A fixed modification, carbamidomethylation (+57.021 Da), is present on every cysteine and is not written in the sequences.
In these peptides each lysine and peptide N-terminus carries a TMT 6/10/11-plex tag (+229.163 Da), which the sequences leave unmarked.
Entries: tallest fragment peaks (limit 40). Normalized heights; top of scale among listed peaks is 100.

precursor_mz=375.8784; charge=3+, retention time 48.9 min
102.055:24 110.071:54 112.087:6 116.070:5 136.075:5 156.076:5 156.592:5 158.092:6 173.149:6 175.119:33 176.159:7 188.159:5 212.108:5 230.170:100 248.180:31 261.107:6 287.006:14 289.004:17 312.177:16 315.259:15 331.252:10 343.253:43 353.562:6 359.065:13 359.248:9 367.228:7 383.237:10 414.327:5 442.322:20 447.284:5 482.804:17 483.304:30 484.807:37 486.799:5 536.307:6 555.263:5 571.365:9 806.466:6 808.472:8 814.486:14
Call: LVENEHR, 0.95
Molecular formula: C45[13C]4H81N14[15N]O15; Backbone bonds with an ion: 5 of 6; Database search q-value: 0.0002; From protein: Fc gamma binding protein (FCGBP, A0A3Q2I7S8); Location: 609-615; Protein's organism: Equus caballus; Cleavage: one end was not made by the enzyme; Order not fixed by the main ion series: N4-E5
Peak assignments:
  102.055 imm E
  110.071 imm H
  112.087 imm R-NH3
  156.592 y(2)++
  158.092 y(1)-NH3
  175.119 y(1)
  212.108 y(3)-H2O++
  230.170 tag ion
  312.177 y(2)
  315.259 a(1)
  343.253 b(1)
  414.327 a(2)
  442.322 b(2)
  555.263 y(4)
  571.365 b(3)

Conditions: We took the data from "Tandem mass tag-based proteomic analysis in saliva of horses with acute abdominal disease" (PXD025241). organism=Equus caballus. Experimental condition: material: saliva; mixed conditions: acute abdominal disease and healthy horses with pooled internal standard. The sample was digested using trypsin. Data acquired on Q Exactive Plus.